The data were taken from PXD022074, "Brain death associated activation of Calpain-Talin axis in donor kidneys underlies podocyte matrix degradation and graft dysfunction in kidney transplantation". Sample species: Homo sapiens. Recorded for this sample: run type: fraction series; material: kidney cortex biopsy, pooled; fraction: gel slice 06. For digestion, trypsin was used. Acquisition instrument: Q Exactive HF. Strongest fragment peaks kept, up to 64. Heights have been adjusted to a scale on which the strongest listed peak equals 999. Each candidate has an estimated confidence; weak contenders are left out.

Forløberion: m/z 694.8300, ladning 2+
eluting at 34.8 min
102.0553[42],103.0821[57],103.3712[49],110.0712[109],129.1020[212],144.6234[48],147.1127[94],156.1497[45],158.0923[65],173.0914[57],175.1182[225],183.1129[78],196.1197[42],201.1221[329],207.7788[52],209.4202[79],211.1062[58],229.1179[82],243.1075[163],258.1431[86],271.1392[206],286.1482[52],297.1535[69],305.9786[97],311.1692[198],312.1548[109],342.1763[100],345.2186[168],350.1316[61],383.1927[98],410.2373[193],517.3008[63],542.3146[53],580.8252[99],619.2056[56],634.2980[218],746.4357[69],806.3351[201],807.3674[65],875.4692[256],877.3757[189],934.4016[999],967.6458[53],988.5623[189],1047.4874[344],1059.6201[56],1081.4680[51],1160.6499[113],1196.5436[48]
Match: VGNALGAGDMEQAR, 99%
Modified residues: none; Calculated monoisotopic mass: 1387.6514 Da; Error: -4.3 ppm; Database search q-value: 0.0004; Protein match: Multidrug and toxin extrusion protein 1 (SLC47A1, Q96FL8); Species: Homo sapiens; Precursor neutral mass: 1387.645 Da; Residues whose order the peaks leave open: V1-N3, G8-D9, M10-A13
Assignments:
| m/z | ion |
|---|---|
| 934.4016 | y9 |
| 1047.4874 | y10 |
| 175.1182 | y1 |
| 634.2980 | y5 |
| 129.1020 | a2 |
| 271.1392 | b3 |
| 806.3351 | y7 |
| 877.3757 | y8 |
| 243.1075 | internal GNA |
| 342.1763 | b4 |
| 158.0923 | y1-NH3 |
| 1196.5436 | b13-H2O |
| 102.0553 | immonium E |